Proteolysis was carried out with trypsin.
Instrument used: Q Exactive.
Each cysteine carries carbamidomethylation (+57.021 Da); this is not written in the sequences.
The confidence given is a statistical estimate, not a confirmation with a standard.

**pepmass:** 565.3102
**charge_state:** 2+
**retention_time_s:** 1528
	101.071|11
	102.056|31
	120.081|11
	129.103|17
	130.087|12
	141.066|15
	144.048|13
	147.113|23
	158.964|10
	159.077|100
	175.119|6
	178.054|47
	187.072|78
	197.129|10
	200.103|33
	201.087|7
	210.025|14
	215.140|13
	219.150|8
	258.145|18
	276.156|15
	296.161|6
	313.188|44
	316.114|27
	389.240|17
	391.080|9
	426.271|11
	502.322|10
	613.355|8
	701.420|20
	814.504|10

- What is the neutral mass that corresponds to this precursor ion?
  The value is 1128.606 Da, the product of (m/z − 1.00728) and 2.

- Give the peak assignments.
  m/z 147.113: y1
m/z 276.156: y2
m/z 389.240: y3
m/z 502.322: y4
m/z 701.420: y6
m/z 814.504: y7
m/z 187.072: b2
m/z 316.114: b3
m/z 129.103: y1-H2O
m/z 130.087: y1-NH3
m/z 258.145: y2-H2O
m/z 613.355: y5-NH3
m/z 159.077: a2
m/z 200.103: AQ internal
m/z 201.087: AE internal
m/z 313.188: LAQ internal
m/z 426.271: LAQI internal
m/z 101.071: Imm-Q
m/z 102.056: Imm-E

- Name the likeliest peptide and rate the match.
  DAELAQIIEK (99%)

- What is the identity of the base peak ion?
  m/z 159.077: a2, the first 2 residues (DA), charge 1+, minus CO.

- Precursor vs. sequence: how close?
  Taking 565.3086 as the calculated m/z, the error equals +2.8 ppm.

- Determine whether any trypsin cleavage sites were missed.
  No missed sites.

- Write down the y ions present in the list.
  y1, y2, y3, y4, y6 and y7.